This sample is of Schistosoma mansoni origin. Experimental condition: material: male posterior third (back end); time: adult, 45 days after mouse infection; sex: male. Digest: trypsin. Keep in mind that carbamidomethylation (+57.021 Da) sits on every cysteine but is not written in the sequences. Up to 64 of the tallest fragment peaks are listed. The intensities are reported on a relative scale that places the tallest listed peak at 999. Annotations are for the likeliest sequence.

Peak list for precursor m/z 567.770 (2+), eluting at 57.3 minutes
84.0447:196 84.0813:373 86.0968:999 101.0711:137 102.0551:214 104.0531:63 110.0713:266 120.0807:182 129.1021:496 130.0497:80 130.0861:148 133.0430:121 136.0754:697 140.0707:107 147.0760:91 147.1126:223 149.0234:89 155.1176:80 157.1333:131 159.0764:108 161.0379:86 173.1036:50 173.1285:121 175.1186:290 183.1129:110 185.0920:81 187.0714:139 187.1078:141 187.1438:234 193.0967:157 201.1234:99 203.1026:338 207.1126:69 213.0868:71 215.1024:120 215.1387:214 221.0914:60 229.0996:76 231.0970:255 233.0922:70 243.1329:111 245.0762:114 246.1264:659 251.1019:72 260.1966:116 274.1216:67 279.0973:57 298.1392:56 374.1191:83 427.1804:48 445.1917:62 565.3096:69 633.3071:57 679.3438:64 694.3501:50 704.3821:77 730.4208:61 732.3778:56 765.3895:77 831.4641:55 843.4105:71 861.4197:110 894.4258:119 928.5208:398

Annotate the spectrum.
147.1126 -> y1+ +K, 260.1966 -> y2+ +L, 633.3071 -> y5+ +DEE, 732.3778 -> y6+ +V, 861.4197 -> y7+ +E, 274.1216 -> b2+ +CI, 129.1021 -> y1-H2O+, 130.0861 -> y1-NH3+, 843.4105 -> y7-H2O+, 133.0430 -> a1+, 246.1264 -> a2+, 374.1191 -> int. DEE, 84.0447 -> Imm-E-H2O, 84.0813 -> Imm-K-NH3, 86.0968 -> Imm-L/I, 102.0551 -> Imm-E

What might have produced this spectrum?
CIEVDEELK, 99%

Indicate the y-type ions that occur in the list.
y1, y2, y5, y6 and y7.

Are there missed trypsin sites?
None present.